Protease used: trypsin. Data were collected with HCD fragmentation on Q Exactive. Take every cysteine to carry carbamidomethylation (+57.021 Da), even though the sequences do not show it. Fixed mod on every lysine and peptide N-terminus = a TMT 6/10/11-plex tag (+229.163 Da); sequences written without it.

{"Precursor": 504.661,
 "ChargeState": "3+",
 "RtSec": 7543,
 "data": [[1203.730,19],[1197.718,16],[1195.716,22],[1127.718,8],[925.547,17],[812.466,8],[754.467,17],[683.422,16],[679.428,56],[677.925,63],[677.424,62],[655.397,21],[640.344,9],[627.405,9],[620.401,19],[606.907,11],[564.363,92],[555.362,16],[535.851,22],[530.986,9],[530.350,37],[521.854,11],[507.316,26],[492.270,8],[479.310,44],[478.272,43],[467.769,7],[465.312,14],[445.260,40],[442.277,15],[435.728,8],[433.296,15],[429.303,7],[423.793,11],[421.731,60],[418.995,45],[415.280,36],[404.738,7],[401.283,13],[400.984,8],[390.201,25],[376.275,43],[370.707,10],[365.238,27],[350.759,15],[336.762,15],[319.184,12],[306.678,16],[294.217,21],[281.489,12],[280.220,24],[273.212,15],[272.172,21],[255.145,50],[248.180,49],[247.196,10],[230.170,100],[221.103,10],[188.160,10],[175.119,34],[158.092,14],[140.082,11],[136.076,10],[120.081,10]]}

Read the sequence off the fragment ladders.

Precursor record: m/z 504.661 | charge 3+ | neutral mass 1510.961 Da.

y ladder from the C-terminus, baseline water + proton = 19.018:
y1 175.119: +156.101 = R
y2 272.172: +97.053 = P
y4 442.277: +170.105 = a gap that fits A + V, or G + L/I (order open)
y5 555.362: +113.085 = L/I
y6 683.422: +128.060 = Q
y7 812.466: +129.044 = E
y8 925.547: +113.081 = L/I
The whole peptide (MH+) lies 586.42 above the last y ion, matching K(+229.16) with the terminal +229.16

What the steps support is KLEQL{170.105}PR; they leave the rest open. L is written for L/I.

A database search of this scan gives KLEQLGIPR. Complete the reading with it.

170.105 Da is GI, whose residues add up to 170.106.
The whole peptide comes to 1510.960 Da, against 1510.961 measured.

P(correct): 0.99
Identified fragments:
m/z 175.119: y1
m/z 272.172: y2
m/z 442.277: y4
m/z 555.362: y5
m/z 683.422: y6
m/z 812.466: y7
m/z 925.547: y8
m/z 294.217: b1 2+
m/z 350.759: b2 2+
m/z 415.280: b3 2+
m/z 479.310: b4 2+
m/z 535.851: b5 2+
m/z 1127.718: b6
m/z 564.363: b6 2+
m/z 158.092: y1-NH3
m/z 255.145: y2-NH3
m/z 230.170: cleaved tag